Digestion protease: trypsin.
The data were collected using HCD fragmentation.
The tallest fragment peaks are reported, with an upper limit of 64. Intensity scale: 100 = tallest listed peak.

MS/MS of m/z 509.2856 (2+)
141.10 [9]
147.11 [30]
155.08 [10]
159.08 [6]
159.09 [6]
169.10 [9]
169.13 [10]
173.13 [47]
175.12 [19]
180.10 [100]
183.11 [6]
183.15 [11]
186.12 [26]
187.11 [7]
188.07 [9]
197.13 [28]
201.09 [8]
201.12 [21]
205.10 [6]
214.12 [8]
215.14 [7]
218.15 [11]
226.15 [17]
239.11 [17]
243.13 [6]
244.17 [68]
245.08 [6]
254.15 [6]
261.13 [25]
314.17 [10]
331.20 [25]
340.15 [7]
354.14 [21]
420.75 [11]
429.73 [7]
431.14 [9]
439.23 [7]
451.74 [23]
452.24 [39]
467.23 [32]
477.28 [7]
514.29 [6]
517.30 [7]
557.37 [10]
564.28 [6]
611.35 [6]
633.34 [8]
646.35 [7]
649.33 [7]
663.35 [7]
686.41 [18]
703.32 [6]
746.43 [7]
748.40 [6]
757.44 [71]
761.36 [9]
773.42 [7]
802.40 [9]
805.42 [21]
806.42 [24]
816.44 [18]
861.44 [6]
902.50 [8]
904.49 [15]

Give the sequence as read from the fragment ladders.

The neutral mass calculated from the precursor m/z 509.2856 and charge 2+ is 1016.557 Da.

From the C-terminus, the y series, with water plus one proton (19.018) as its origin:
y1 147.11: +128.09 = K
y2 244.17: +97.06 = P
y3 331.20: +87.03 = S
y5 557.37: +226.17 = maybe L/I + L/I
y6 686.41: +129.04 = E
y7 757.44: +71.03 = A
y8 904.49: +147.05 = M(+15.99)
From the final y ion to the full peptide (MH+): 113.07 = L/I

Partial sequence: LM[Oxidation]AE<gap 226.17>SPK. Read L as L or I.

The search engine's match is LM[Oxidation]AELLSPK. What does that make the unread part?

LL accounts for the 226.17 gap (calc. 226.168).
Total: 1016.558 Da calculated, 1016.557 Da from the precursor.

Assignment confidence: very high
Peak annotations:
- 147.11: y1
- 197.13: b2-CH4SO
- 226.15: y2-H2O
- 244.17: y2
- 261.13: b2
- 314.17: y3-NH3
- 331.20: y3
- 477.28: parent-CH4SO^2
- 557.37: y5
- 686.41: y6
- 757.44: y7
- 904.49: y8